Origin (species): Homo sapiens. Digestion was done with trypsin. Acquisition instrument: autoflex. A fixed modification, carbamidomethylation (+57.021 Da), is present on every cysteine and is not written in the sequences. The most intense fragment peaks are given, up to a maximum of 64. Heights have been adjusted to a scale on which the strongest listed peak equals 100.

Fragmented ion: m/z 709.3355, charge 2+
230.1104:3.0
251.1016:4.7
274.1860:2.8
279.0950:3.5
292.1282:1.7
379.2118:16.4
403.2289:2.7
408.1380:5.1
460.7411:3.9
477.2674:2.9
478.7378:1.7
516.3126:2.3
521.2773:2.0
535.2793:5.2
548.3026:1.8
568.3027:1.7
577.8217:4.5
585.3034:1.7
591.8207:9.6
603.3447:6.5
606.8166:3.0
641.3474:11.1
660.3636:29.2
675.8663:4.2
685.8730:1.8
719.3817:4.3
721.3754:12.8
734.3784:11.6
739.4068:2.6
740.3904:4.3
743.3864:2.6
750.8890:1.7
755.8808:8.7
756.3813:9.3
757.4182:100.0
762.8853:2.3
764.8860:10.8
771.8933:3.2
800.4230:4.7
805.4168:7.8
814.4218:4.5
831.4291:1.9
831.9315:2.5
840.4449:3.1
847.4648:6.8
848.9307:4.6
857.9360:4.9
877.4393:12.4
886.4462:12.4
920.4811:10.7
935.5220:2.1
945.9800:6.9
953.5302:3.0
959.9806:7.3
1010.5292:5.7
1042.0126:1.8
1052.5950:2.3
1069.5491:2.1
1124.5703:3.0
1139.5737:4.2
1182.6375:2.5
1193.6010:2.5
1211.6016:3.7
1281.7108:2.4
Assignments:
548.30 → y5
734.38 → y6
847.46 → y7
1010.53 → y8
1139.57 → y9
279.10 → b2
408.14 → b3
251.10 → a2
Candidate sequences:
* DYEYLWNTVSK (confidence 0.90)
PTMs: none
Calculated monoisotopic mass: 1416.6561 Da
Precursor mass error: +0.2 ppm
Intensity explained: 10%
Bond coverage: 5 of 10
Protein's organism: Homo sapiens
Residues whose order the peaks leave open: D1-Y2, N7-K11